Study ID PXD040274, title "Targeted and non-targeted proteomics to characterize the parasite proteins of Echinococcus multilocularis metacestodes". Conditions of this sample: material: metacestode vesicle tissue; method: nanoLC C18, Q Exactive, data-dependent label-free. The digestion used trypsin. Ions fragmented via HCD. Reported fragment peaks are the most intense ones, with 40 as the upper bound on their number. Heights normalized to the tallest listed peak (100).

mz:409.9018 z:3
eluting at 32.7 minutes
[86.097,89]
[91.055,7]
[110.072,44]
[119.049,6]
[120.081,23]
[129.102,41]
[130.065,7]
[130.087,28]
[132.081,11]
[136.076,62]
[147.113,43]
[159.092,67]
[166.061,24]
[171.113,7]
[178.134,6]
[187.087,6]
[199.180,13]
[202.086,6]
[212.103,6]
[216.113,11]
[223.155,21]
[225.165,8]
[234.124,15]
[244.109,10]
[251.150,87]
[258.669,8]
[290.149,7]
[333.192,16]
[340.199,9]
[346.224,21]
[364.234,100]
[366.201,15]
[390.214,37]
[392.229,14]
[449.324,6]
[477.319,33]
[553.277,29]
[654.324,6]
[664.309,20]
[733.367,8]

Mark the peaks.
86.097 is immonium L/I; 110.072 is immonium H; 129.102 is y1-H2O; 130.087 is y1-NH3; 136.076 is immonium Y; 147.113 is y1; 159.092 is immonium W; 216.113 is int(GW-CO); 223.155 is a2; 244.109 is int(GW); 251.150 is b2; 333.192 is y2; 346.224 is b3-H2O; 364.234 is b3; 390.214 is y3; 449.324 is a4; 477.319 is b4; 553.277 is y4; 654.324 is y5; 733.367 is y6-H2O

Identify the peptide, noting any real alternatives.
IHLLPTYGWK
How sure: very strong

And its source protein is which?
Non lysosomal glucosylceramidase (EmuJ_000876700, A0A068YFZ6), residues 12 to 21.

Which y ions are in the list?
y1, y2, y3, y4 and y5.

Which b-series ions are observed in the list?
b2, b3 and b4.

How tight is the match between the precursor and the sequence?
Error in ppm: +1.9 (calculated m/z 409.9010).